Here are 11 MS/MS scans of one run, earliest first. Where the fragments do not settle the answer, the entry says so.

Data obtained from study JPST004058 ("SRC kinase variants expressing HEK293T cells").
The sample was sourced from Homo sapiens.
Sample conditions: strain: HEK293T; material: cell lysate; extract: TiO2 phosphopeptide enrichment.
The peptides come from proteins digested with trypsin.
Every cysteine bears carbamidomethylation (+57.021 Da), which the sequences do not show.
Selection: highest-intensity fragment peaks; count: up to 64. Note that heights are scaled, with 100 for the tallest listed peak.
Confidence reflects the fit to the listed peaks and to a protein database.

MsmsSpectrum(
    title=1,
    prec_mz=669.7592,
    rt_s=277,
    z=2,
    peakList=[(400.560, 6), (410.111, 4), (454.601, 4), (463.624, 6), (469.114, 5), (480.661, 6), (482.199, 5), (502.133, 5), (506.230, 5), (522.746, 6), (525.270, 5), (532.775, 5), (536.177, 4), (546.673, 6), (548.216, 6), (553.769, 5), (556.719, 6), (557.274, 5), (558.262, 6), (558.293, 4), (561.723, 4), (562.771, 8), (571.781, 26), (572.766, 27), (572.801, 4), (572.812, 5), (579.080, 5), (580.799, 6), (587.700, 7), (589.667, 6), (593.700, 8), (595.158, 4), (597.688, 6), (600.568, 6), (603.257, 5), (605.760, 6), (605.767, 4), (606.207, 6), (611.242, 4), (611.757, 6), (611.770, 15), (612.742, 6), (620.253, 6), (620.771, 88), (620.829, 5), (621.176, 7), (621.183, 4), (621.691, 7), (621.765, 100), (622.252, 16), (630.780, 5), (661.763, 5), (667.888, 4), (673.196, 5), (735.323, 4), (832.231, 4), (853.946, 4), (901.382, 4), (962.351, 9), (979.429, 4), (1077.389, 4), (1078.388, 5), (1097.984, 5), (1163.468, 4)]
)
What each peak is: 962.351 is b_7; 1077.389 is b_8; 735.323 is b_6-H3PO4; 587.700 is b_9-H2O^2; 620.771 is prec-H3PO4^2; 1078.388 is b_8+i
Match: RS[+79.9663]SRS[+79.9663]VEDDK, 30%; else RS[+79.9663]S[+79.9663]RSVEDDK, 30%; else RSS[+79.9663]RS[+79.9663]VEDDK, 25%
Organism: Homo sapiens

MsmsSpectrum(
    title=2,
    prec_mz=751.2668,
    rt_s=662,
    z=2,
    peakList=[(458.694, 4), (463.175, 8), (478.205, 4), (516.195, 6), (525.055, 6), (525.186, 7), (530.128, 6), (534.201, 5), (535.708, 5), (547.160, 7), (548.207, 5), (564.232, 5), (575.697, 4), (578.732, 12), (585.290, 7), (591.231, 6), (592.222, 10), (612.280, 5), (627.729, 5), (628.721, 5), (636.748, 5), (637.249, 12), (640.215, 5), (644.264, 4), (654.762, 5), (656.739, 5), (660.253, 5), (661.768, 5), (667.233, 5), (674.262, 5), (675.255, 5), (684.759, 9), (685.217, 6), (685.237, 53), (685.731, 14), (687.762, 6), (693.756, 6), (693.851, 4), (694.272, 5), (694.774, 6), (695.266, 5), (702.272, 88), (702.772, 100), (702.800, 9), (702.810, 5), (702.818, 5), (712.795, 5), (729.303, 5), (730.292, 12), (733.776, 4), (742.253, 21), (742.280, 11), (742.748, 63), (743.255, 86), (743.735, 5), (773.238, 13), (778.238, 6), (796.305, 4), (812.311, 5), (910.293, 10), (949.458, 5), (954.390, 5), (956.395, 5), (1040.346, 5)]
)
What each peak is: 910.293 is b_7; 812.311 is b_7-H3PO4; 702.272 is prec-H3PO4^2; 742.253 is prec-H2O^2; 742.748 is prec-NH3^2; 702.772 is prec-H3PO4^2+i; 743.255 is prec-NH3^2+i
Match: STYFS[+79.9663]DEEELSD, 40%; else S[+79.9663]TYFSDEEELSD, 5%; else STYFSDEEELS[+79.9663]D, 5%

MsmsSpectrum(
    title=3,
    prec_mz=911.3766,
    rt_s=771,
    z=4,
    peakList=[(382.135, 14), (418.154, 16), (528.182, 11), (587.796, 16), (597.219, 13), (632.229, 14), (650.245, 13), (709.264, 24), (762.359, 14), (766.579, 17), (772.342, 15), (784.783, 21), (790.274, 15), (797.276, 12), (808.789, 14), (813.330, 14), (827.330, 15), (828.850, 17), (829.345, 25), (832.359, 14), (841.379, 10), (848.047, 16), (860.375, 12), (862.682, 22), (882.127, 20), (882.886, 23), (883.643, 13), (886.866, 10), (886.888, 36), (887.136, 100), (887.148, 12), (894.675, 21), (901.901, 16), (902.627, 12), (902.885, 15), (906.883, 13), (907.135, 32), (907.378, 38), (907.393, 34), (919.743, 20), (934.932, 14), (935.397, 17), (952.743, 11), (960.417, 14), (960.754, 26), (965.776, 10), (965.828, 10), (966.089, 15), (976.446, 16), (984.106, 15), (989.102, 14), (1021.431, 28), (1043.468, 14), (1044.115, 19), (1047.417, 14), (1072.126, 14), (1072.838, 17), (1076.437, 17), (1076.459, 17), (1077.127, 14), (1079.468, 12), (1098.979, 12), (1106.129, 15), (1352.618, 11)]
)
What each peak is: 772.342 is y_15^2; 976.446 is y_19^2; 1021.431 is y_28^3; 418.154 is b_5; 832.359 is y_16-NH3^2; 650.245 is b_7-H3PO4; 886.888 is prec-H3PO4^4; 906.883 is prec-H2O^4; 887.136 is prec-H3PO4^4+i; 907.135 is prec-H2O^4+i; 907.378 is prec-H2O^4+2i; 907.393 is prec-H2O^4+2i
Match: DGGTSYS[+79.9663]PQENSHNHSALHSSNSHSSNPSNNPSK, 30%; else DGGTSY[+79.9663]SPQENSHNHSALHSSNSHSSNPSNNPSK, 20%

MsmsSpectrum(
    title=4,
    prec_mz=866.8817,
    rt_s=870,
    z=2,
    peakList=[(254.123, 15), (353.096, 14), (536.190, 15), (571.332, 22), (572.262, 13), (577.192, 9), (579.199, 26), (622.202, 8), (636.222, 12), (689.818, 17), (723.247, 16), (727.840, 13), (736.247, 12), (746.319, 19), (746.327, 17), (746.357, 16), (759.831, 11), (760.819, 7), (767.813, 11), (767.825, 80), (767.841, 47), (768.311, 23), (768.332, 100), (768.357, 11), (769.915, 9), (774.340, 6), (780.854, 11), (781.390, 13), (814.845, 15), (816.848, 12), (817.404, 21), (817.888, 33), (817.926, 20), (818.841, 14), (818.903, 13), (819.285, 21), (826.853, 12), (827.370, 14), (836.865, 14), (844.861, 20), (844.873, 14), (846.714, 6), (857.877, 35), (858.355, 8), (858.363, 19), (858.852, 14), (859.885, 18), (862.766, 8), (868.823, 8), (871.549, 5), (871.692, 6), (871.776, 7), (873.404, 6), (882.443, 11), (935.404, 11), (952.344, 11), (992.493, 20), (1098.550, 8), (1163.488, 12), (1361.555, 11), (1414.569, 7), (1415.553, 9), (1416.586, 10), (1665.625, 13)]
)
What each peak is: 781.390 is y_7; 882.443 is y_8; 767.825 is y_13^2; 579.199 is b_4; 636.222 is b_5; 723.247 is b_6; 952.344 is b_8; 1414.569 is b_12; 992.493 is y_9-H2O; 817.888 is prec-H3PO4^2; 857.877 is prec-H2O^2; 858.363 is prec-NH3^2; 622.202 is internal-PHY[+79.9663]GS; 768.332 is y_13^2+i
Match: TPHY[+79.9663]GSQTPLHDGSR, 98%
Modified residues: phosphorylation on Y4; Mass error: +7.1 ppm; Organism: Homo sapiens; Residues the ladder does not order: T1-P2, H3-Y4, P9-D12, G13-R15

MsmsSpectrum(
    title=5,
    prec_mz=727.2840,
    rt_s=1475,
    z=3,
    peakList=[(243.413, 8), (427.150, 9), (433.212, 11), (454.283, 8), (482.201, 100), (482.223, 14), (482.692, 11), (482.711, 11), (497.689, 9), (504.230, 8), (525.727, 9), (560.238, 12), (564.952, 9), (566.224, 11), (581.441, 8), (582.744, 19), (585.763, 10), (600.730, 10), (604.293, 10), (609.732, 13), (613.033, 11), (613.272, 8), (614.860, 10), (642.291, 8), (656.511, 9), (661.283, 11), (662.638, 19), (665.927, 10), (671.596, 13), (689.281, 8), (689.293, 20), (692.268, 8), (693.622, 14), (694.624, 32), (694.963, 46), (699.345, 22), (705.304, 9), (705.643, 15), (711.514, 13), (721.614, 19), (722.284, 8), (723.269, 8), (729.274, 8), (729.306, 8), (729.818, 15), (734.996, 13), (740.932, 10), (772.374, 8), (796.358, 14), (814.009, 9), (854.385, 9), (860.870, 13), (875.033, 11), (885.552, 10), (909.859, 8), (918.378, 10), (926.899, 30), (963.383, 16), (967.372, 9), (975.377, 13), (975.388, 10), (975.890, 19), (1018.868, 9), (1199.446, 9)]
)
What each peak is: 699.345 is y_6; 963.383 is y_8; 482.201 is y_8^2; 582.744 is y_10^2; 909.859 is y_15^2; 975.377 is y_16^2; 433.212 is y_8-H3PO4^2; 860.870 is y_15-H3PO4^2; 1199.446 is b_10-H2O; 560.238 is b_10-H3PO4^2; 692.268 is b_12-H3PO4^2; 694.624 is prec-H3PO4^3; 721.614 is prec-NH3^3; 694.963 is prec-H3PO4^3+i
Match: TEMDKS[+79.9663]PFNSPS[+79.9663]PQDSPR, 60%; else TEMDKSPFNS[+79.9663]PS[+79.9663]PQDSPR, 30%
Organism: Homo sapiens

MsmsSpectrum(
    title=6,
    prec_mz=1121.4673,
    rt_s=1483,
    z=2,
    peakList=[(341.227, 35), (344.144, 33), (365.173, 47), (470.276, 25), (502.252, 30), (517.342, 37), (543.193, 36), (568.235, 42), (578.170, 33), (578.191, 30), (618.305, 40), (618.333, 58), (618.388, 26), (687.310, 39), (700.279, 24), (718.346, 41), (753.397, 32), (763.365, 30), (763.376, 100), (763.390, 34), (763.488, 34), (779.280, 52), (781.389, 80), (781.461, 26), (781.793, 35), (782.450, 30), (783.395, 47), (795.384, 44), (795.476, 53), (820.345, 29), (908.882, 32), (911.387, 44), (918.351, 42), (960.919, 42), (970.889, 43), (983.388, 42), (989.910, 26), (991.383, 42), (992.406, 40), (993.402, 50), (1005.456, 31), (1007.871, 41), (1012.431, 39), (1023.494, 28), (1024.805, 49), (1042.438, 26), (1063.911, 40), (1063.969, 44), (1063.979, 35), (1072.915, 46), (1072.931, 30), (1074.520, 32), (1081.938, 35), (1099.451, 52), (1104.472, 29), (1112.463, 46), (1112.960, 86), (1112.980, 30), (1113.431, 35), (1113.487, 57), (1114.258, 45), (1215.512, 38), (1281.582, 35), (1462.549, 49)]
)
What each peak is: 578.170 is y_3; 991.383 is y_16^2; 618.333 is b_5; 781.389 is b_6; 918.351 is y_15-H2O^2; 763.376 is b_6-H2O; 1005.456 is b_9-NH3; 753.397 is a_6; 1112.463 is prec-H2O^2; 1112.960 is prec-NH3^2
Match: FIQQTYPSGGEEQAQY[+79.9663]CR, 55%

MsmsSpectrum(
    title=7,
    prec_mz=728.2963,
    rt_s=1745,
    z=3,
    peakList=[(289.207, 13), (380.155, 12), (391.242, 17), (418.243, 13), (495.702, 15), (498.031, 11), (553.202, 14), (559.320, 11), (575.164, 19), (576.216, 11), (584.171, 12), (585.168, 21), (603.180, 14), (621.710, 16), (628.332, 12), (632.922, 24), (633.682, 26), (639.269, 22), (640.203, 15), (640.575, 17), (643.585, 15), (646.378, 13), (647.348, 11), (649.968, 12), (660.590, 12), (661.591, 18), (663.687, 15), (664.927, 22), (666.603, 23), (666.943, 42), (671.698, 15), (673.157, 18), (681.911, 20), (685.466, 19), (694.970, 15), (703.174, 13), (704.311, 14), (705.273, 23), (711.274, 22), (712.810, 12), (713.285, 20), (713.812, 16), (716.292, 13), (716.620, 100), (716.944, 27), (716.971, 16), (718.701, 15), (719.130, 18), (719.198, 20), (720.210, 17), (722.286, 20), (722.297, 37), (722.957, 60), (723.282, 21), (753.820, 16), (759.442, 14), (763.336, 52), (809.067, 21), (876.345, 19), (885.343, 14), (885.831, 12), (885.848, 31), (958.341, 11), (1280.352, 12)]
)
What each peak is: 576.216 is y_4; 495.702 is y_7^2; 712.810 is y_11^2; 763.336 is y_12^2; 632.922 is y_14^3; 666.603 is y_15^3; 876.345 is y_13-NH3^2; 722.297 is prec-H2O^3; 666.943 is y_15^3+i
Match: QGTQY[+79.9663]TFSSIEREEY[+79.9663]GK, 60%; else QGT[+79.9663]QYTFSSIEREEY[+79.9663]GK, 25%
Organism: Homo sapiens

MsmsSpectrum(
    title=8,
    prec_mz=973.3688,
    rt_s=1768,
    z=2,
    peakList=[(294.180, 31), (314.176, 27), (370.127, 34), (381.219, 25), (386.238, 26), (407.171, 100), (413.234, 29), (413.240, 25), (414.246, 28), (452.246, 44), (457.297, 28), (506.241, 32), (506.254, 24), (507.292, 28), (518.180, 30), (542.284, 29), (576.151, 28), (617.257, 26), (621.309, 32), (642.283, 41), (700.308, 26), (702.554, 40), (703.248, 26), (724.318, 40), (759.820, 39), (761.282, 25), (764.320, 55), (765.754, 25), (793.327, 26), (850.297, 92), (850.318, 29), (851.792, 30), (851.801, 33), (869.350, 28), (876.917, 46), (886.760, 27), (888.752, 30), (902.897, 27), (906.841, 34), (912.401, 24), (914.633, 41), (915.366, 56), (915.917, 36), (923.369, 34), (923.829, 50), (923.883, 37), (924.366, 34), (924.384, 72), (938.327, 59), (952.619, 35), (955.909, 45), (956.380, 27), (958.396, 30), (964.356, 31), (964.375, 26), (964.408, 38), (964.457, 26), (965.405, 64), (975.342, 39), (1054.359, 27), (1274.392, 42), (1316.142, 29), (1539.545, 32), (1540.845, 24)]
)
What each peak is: 642.283 is y_5; 938.327 is y_7; 1539.545 is y_12; 850.297 is y_13^2; 923.829 is y_14^2; 407.171 is b_3; 506.241 is b_4; 764.320 is b_6; 518.180 is y_8-H2O^2; 761.282 is y_12-H2O^2; 924.366 is prec-H3PO4^2; 964.356 is prec-H2O^2
Match: VFCVEEEDS[+79.9663]ESS[+79.9663]LQK, 50%; else VFCVEEEDS[+79.9663]ES[+79.9663]SLQK, 35%; else VFCVEEEDSES[+79.9663]S[+79.9663]LQK, 10%
Organism: Homo sapiens

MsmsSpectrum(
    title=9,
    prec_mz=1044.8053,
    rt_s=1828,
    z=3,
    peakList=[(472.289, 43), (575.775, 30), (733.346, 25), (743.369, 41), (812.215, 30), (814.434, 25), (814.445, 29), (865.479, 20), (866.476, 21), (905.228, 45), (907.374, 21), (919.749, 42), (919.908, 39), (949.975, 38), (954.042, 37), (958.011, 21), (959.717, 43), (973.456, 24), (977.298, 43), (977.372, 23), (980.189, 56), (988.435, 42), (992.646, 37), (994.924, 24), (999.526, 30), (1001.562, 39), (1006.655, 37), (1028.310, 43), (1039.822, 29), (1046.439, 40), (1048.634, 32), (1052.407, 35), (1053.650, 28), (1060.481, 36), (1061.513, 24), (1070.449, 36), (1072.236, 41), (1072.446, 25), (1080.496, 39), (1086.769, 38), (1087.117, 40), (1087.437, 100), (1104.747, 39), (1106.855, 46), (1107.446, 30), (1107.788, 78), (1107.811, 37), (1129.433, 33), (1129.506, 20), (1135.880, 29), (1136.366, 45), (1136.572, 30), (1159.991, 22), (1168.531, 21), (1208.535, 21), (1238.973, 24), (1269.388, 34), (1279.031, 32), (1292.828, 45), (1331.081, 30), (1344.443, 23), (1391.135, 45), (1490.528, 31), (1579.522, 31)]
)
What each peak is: 814.445 is y_8; 988.435 is y_19^2; 1080.496 is y_21^2; 1331.081 is y_26^2; 973.456 is b_10; 1060.481 is b_11
Match: ASVVDPSTESSPAPQEGSEQPAS[+79.9663]PASPLSSR, 50%; else ASVVDPSTESSPAPQEGS[+79.9663]EQPASPASPLSSR, 5%

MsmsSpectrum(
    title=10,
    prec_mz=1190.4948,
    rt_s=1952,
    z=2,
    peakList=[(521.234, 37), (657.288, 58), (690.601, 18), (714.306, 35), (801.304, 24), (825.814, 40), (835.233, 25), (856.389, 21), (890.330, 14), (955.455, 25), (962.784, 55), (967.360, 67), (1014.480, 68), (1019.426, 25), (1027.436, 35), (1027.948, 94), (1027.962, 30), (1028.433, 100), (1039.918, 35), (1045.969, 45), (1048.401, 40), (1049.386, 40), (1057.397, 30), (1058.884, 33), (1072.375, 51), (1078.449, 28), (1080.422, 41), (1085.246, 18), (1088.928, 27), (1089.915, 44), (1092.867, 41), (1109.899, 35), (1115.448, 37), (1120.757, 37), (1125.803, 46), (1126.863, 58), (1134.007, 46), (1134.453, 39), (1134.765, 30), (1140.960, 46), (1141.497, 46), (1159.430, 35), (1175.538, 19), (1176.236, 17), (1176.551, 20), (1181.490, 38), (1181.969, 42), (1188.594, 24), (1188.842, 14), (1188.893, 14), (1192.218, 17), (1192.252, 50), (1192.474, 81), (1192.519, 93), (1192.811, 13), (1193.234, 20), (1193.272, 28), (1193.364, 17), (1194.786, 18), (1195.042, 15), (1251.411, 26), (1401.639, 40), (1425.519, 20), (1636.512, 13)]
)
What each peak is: 657.288 is y_6; 714.306 is y_7; 955.455 is y_9; 1175.538 is y_11; 1401.639 is y_13; 1048.401 is y_18^2; 1425.519 is b_12; 1088.928 is b_19^2; 1039.918 is y_18-NH3^2; 801.304 is b_7-H2O; 1080.422 is b_19-NH3^2; 1141.497 is prec-H3PO4^2; 1181.490 is prec-H2O^2; 1181.969 is prec-NH3^2; 1176.551 is y_11+i
Match: GNLY[+79.9663]SFGCPEYGQLGHNSDGK, 75%; else GNLYS[+79.9663]FGCPEYGQLGHNSDGK, 15%
Organism: Homo sapiens

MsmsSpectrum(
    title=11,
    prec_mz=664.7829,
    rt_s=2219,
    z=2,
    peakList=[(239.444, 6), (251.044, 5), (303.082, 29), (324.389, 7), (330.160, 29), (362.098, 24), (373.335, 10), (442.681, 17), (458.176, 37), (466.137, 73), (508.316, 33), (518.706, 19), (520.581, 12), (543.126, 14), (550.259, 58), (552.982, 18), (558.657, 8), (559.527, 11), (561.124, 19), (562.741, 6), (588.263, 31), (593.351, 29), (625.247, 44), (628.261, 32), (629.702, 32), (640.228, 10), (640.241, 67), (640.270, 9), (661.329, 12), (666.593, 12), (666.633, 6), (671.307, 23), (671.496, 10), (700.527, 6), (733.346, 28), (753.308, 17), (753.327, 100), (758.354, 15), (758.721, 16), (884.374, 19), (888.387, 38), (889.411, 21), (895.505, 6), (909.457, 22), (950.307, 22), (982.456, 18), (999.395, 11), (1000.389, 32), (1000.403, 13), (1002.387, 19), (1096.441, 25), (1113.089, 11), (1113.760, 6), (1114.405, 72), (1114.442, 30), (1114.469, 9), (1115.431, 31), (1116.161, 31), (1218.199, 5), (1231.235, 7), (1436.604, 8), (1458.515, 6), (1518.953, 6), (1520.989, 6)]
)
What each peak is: 640.241 is y_4; 753.327 is y_5; 884.374 is y_6; 442.681 is y_6^2; 999.395 is y_7; 1114.405 is y_8; 330.160 is b_3; 671.307 is b_6-H2O; 758.354 is b_7-H2O; 1000.403 is y_7+i
Match: TLDDMISY[+79.9663]YK, 60%; else TLDDMISYY[+79.9663]K, 40%
Organism: Homo sapiens